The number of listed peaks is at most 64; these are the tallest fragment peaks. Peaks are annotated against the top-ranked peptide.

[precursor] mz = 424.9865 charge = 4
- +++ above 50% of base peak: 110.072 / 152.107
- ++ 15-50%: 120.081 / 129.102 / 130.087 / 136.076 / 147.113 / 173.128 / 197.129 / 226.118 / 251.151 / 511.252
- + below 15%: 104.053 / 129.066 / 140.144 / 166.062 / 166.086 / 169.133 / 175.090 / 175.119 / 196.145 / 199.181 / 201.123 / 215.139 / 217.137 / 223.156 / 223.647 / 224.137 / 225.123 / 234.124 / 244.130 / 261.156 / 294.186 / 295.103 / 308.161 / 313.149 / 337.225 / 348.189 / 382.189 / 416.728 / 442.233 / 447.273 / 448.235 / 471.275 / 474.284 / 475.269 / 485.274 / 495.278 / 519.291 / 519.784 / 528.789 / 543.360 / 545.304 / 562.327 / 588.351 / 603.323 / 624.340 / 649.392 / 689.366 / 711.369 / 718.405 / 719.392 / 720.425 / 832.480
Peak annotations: 110.072 = immonium H, 129.102 = y1-18, 136.076 = immonium Y, 251.151 = int LH, 173.128 = int SL-28, 147.113 = y1, 130.087 = y1-17, 511.252 = y4, 348.189 = y3, 223.156 = int LH-28, 261.156 = y2, 719.392 = b6-17, 104.053 = immonium M, 588.351 = b5-17, 711.369 = y6, 475.269 = b4-17, 832.480 = b7-17, 166.086 = y3-17^2+, 528.789 = b9-17^2+, 485.274 = b8-17^2+, 201.123 = int SL, 474.284 = b4-18, 224.137 = b2-18, 495.278 = int LHLM, 448.235 = y11^3+, 337.225 = b3-18, 294.186 = b5-18^2+, 382.189 = int HLM, 718.405 = b6-18, 624.340 = y5, 244.130 = y2-17, 603.323 = y10^2+, 225.123 = b2-17
Putative peptide: QLLHLMIHSLYSNK, 0.99
Formula: C77H125N21O20S | Precursor error: +2.3 ppm | Explained intensity: 57% | Bonds covered: 8 of 13 | Observed mass: 1695.917 Da | Stretches of unproven order: Q1-L3, L5-H8

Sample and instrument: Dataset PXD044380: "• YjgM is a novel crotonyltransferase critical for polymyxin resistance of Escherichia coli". Species: Escherichia coli. Whole-cell protein digested with trypsin; crotonyl-lysine peptides enriched with anti-crotonyl resin; nanoLC on a 15 cm C18 column with a 40 min gradient; NSI Q Exactive Plus MS/MS. Sample details: material: whole-cell protein; genotype: wild type; extract: crotonyl-lysine peptide enrichment. Digestion enzyme: trypsin. Fragmentation by HCD.